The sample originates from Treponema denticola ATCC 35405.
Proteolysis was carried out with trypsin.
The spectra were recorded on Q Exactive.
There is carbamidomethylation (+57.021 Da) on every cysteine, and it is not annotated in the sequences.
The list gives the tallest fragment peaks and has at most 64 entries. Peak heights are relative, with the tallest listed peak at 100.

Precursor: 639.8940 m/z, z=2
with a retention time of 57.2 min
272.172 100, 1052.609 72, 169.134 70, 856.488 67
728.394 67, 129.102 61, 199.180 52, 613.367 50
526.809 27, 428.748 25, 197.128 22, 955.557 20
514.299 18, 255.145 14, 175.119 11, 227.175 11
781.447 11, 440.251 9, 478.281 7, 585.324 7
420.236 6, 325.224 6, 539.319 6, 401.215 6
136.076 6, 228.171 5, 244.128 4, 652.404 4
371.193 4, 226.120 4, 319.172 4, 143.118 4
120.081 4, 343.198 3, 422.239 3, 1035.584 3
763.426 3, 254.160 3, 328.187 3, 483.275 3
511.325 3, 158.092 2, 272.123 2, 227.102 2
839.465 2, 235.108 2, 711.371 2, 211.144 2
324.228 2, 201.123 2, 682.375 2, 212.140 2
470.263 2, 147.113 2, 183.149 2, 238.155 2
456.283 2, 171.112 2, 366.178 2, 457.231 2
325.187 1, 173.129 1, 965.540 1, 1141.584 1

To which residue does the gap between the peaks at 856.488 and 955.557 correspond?
Measured gap 99.069 versus residue mass 99.068: a match to valine (V).

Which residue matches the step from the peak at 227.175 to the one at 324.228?
For a gap of 97.053, the match is proline (P), with residue mass 97.053.

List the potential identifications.
IIPVKDVLEPR
Confidence: firm
Competing matches: nothing close

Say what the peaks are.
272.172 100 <y2>, 1052.609 72 <y9>, 169.134 70 <internal-PV-CO>, 856.488 67 <y7>
728.394 67 <y6>, 129.102 61 <none>, 199.180 52 <a2>, 613.367 50 <y5>
526.809 27 <y9++>, 428.748 25 <y7++>, 197.128 22 <internal-PV>, 955.557 20 <y8>
514.299 18 <y4>, 255.145 14 <y2-NH3>, 175.119 11 <y1>, 227.175 11 <b2>
781.447 11 <none>, 440.251 9 <internal-PVKD>, 478.281 7 <y8++>, 585.324 7 <none>
420.236 6 <y7-NH3++>, 325.224 6 <internal-PVK>, 539.319 6 <internal-PVKDV>, 401.215 6 <y3>
136.076 6 <none>, 228.171 5 <internal-VK>, 244.128 4 <internal-KD>, 652.404 4 <internal-PVKDVL>
371.193 4 <none>, 226.120 4 <none>, 319.172 4 <none>, 143.118 4 <none>
120.081 4 <none>, 343.198 3 <internal-VKD>, 422.239 3 <none>, 1035.584 3 <y9-NH3>
763.426 3 <none>, 254.160 3 <y2-H2O>, 328.187 3 <internal-DVL>, 483.275 3 <none>
511.325 3 <none>, 158.092 2 <y1-NH3>, 272.123 2 <none>, 227.102 2 <internal-EP>
839.465 2 <y7-NH3>, 235.108 2 <none>, 711.371 2 <y6-NH3>, 211.144 2 <internal-IP>
324.228 2 <b3>, 201.123 2 <none>, 682.375 2 <none>, 212.140 2 <none>
470.263 2 <none>, 147.113 2 <none>, 183.149 2 <internal-IP-CO>, 238.155 2 <none>
456.283 2 <internal-KDVL>, 171.112 2 <none>, 366.178 2 <none>, 457.231 2 <internal-DVLE>
325.187 1 <none>, 173.129 1 <none>, 965.540 1 <none>, 1141.584 1 <none>

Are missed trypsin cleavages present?
The peptide has 1, after K5.

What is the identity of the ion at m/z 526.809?
You are looking at y9++ at m/z 526.809, which corresponds to the last 9 residues (PVKDVLEPR), charge 2+.

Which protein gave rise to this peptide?
Glycine reductase complex proprotein GrdE2 (grdE-2, Q73KU7), residues 59 to 69.